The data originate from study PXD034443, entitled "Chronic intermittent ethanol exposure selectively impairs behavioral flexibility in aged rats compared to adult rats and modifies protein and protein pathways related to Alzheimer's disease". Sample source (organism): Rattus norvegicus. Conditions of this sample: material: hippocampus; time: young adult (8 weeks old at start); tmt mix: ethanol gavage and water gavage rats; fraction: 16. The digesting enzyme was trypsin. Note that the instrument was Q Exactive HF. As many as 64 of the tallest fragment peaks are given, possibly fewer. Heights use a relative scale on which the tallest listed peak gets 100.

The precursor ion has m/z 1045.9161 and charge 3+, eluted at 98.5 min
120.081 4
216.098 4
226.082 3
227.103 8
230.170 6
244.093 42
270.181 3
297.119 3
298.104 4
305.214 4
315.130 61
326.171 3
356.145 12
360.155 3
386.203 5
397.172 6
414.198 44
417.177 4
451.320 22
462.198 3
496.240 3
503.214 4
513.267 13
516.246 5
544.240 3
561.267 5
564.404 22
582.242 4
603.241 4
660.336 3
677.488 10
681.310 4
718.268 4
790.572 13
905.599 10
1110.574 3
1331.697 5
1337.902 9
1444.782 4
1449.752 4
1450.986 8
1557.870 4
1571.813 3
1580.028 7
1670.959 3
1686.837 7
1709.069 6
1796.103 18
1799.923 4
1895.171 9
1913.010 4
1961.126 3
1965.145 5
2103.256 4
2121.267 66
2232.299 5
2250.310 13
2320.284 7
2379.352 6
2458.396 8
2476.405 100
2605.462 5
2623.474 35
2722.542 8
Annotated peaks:
120.081: F immonium
216.098: a2
226.082: b2-H2O
227.103: internal-PE
244.093: b2
270.181: internal-AVV
297.119: b3-H2O
298.104: b3-NH3
305.214: intact tag
315.130: b3
326.171: internal-PEV
356.145: internal-PEE
386.203: a4
397.172: b4-NH3
414.198: b4
451.320: y1
496.240: b5-NH3
503.214: internal-FPEE
513.267: b5
564.404: y2
582.242: internal-PEEPE
660.336: b6
677.488: y3
681.310: internal-PEEPEV
790.572: y4
905.599: y5
1337.902: y6
1450.986: y7
1580.028: y8
1709.069: y9
1796.103: y10
1895.171: y11
2103.256: y13-H2O
2121.267: y13
2232.299: y14-H2O
2250.310: y14
2379.352: y15
2458.396: y16-H2O
2476.405: y16
2605.462: y17-H2O
2623.474: y17
2722.542: y18
Interpretation: NEAVVFPEEPEVSEELK(+304.21)DLILK(+304.21)
How sure: 0.99
Mods: a TMTpro tag on K17 and a TMTpro tag on K22 | Calculated monoisotopic mass: 3134.7248 Da | Explained intensity: 87% | Bonds covered: 19 of 21 | Protein's organism: Rattus norvegicus | Measured neutral mass: 3134.726 Da